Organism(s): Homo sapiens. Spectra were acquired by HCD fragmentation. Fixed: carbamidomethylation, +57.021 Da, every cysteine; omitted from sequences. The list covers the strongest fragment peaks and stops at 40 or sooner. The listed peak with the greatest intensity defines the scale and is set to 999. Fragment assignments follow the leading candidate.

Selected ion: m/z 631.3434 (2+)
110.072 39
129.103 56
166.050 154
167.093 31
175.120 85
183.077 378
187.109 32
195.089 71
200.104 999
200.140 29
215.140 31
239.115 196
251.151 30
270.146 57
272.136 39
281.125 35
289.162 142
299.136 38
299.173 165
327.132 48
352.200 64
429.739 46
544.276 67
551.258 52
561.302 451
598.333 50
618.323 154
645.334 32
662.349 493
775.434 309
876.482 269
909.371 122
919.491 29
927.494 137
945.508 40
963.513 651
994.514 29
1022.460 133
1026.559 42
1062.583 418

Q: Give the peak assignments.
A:
mz,ion
175.120,y1+
183.077,b2-NH3+
187.109,int. VS
200.104,b2+
215.140,int. TI
299.173,b3+
429.739,y8-H2O++
544.276,y5-NH3+
561.302,y5+
662.349,y6+
775.434,y7+
876.482,y8+
945.508,y9-H2O+
963.513,y9+
1062.583,y10+

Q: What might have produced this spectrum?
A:
1. AQVSTITPTSTR [99%]